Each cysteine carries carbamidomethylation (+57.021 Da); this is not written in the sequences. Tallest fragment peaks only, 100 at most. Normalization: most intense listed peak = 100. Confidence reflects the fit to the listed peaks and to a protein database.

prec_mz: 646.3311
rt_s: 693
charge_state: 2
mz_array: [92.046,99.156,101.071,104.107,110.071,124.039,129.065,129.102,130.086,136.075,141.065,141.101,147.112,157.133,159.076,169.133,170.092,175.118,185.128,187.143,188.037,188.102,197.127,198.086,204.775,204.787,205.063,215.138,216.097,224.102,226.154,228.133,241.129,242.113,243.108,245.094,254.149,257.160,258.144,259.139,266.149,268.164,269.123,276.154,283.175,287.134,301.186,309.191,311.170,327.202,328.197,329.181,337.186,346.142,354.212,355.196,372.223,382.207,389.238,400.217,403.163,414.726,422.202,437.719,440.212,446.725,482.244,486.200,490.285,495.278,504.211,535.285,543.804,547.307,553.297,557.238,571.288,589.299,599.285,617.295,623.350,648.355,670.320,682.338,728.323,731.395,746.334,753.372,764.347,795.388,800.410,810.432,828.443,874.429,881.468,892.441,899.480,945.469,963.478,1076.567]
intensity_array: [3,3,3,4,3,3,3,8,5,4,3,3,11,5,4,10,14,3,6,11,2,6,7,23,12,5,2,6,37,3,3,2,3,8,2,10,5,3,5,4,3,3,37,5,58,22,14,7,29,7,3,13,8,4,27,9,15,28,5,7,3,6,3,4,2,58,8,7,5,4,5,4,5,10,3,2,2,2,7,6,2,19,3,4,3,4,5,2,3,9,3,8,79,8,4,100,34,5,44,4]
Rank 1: GGTIAPM(+15.99)TGTIEK (confidence 99%)
Molecular formula: C54H94N14O20S | Precursor error: -1.0 ppm | Matched intensity: 64% | Backbone bonds with an ion: 10 of 12 | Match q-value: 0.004 | Specificity: one end was not made by the enzyme
Explained peaks: 129.102 y1-H2O, 130.086 y1-NH3, 141.065 internal GT-H2O, 147.112 y1, 157.133 internal IA-CO, 159.076 internal GT, 185.128 internal IA, 187.143 internal TI-CO, 188.102 a3, 197.127 internal TI-H2O, 198.086 b3-H2O, 215.138 internal TI, 216.097 b3, 245.094 internal PM(+15.99), 258.144 y2-H2O, 276.154 y2, 301.186 a4, 311.170 b4-H2O, 329.181 b4, 346.142 internal PM(+15.99)T, 372.223 a5, 382.207 b5-H2O, 389.238 y3, 400.217 b5, 403.163 internal PM(+15.99)TG, 414.726 y8-CH4SO(2+), 437.719 y8-H2O(2+), 446.725 y8(2+), 482.244 y9(2+), 490.285 y4, 504.211 internal PM(+15.99)TGT, 547.307 y5, 617.295 internal PM(+15.99)TGTI, 648.355 y6, 731.395 y7-CH4SO, 795.388 y7, 828.443 y8-CH4SO, 874.429 y8-H2O, 892.441 y8, 899.480 y9-CH4SO, 945.469 y9-H2O, 963.478 y9, 1076.567 y10

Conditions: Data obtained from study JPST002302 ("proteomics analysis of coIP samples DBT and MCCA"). The analysed material came from Mus musculus. Conditions of this sample: genotype: wild type; treatment: anti-MCCA antibody pull-down. Protein cleavage by trypsin. Mass spectrometer Q Exactive, fragmentation HCD.